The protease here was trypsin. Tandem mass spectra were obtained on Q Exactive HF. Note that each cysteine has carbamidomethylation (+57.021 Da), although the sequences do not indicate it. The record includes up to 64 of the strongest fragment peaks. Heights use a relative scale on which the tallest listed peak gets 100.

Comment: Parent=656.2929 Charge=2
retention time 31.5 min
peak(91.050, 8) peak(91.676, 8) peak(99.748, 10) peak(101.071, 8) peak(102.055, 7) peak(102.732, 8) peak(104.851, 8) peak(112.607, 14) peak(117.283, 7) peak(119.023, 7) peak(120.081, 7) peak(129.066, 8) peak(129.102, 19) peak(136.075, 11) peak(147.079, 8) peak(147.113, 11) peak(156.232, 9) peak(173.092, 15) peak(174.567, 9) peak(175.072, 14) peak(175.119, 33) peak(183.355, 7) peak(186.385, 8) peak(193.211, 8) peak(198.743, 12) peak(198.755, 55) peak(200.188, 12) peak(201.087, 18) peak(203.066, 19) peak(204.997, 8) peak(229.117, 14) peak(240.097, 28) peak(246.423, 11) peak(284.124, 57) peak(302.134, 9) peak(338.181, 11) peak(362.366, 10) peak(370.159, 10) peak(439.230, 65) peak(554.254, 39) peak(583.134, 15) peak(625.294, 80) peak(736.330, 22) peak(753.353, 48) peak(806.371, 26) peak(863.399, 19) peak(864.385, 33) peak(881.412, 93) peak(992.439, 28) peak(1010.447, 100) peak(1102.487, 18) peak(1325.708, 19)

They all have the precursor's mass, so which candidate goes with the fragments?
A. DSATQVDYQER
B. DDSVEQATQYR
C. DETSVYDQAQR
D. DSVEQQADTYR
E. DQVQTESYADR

D
b and y ion matches: 2 for A, 2 for B, 1 for C, 10 for D and 1 for E.

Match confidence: 99%
Labelled peaks:
| m/z | ion |
|---|---|
| 175.119 | y1 |
| 338.181 | y2 |
| 439.230 | y3 |
| 554.254 | y4 |
| 625.294 | y5 |
| 753.353 | y6 |
| 881.412 | y7 |
| 1010.447 | y8 |
| 203.066 | b2 |
| 302.134 | b3 |
| 736.330 | y6-NH3 |
| 863.399 | y7-H2O |
| 864.385 | y7-NH3 |
| 992.439 | y8-H2O |
| 284.124 | b3-H2O |
| 175.072 | a2 |
| 229.117 | internal VE |
| 101.071 | imm(Q) |
| 102.055 | imm(E) |
| 136.075 | imm(Y) |